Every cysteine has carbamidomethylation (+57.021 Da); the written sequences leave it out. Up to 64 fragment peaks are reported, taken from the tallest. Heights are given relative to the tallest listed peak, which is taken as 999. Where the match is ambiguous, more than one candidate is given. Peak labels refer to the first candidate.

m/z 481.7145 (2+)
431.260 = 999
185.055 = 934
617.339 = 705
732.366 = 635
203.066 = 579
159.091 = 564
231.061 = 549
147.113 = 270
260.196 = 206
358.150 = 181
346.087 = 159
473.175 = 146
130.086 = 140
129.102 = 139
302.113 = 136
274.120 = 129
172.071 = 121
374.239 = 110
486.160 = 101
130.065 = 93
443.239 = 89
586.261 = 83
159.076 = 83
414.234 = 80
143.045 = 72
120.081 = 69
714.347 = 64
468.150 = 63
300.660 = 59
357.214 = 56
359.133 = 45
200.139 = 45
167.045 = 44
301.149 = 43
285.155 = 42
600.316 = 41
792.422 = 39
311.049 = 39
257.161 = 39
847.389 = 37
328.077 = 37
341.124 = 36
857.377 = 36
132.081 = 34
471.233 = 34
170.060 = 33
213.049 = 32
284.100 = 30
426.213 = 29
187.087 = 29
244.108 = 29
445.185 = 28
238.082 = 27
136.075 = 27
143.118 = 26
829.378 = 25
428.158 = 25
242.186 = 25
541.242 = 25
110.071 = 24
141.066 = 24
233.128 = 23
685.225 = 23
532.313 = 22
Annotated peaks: 147.113 -> y1 +K, 260.196 -> y2 +I, 374.239 -> y3 +N, 431.260 -> y4 +G, 617.339 -> y5 +W, 732.366 -> y6 +D, 847.389 -> y7 +D, 231.061 -> b2 +DD, 346.087 -> b3 +D, 129.102 -> y1-H2O, 130.086 -> y1-NH3, 242.186 -> y2-H2O, 357.214 -> y3-NH3, 414.234 -> y4-NH3, 600.316 -> y5-NH3, 300.660 -> y5-NH3++, 829.378 -> y7-H2O, 213.049 -> b2-H2O, 328.077 -> b3-H2O, 685.225 -> b6-H2O, 203.066 -> a2, 172.071 -> GN internal, 244.108 -> WG internal, 274.120 -> DW-CO internal, 285.155 -> GNI internal, 302.113 -> DW internal, 358.150 -> WGN internal, 359.133 -> DWG internal, 471.233 -> WGNI internal, 473.175 -> DWGN internal, 159.091 -> imm W
Match: DDDWGNIK
P(correct): 99%
Runners-up: none found
Modified residues: none | Elemental formula: C41H59N11O16 | Precursor error: +0.3 ppm | Cleavages seen: 7 of 7 | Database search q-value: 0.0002 | Precursor neutral mass: 961.414 Da

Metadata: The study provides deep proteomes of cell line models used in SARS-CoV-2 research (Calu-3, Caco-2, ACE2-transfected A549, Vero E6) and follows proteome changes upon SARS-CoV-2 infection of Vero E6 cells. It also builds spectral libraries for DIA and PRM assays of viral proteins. Proteins were proteolysed with trypsin. The experiment used Orbitrap Fusion Lumos as its mass spectrometer.